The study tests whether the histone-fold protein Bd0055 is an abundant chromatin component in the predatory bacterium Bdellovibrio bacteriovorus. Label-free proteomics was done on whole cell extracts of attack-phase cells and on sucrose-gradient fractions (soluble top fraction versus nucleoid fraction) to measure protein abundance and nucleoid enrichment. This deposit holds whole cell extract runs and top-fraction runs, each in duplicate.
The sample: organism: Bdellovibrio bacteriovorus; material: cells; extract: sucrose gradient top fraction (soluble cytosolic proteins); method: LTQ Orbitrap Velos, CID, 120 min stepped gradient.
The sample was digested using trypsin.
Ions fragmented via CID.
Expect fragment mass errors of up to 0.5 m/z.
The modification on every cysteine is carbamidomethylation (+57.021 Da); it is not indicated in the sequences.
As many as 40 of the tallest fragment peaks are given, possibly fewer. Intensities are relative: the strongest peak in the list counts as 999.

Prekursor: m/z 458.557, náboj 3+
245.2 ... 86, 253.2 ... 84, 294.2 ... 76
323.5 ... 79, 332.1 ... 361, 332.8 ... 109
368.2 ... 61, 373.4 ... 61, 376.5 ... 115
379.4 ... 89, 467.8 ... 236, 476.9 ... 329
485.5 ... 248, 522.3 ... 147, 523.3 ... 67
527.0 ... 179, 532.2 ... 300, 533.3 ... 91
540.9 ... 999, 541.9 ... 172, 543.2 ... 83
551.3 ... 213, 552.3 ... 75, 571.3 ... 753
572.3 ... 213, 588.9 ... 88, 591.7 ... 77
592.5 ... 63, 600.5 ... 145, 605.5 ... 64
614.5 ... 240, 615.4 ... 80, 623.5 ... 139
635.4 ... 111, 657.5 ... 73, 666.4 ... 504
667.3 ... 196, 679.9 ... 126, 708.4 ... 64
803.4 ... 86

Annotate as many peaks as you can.
y2 (294.2) | y4 (551.3) | y5 (666.4) | y6 (803.4) | b4 (571.3) | b5 (708.4) | b7^2 (476.9) | b8^2 (540.9) | b9^2 (614.5) | b7-H2O^2 (467.8) | b9-H2O^2 (605.5) | y4 isotope (552.3) | b4 isotope (572.3) | y5 isotope (667.3)

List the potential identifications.
RVWEHDEQFK
Confidence: 99%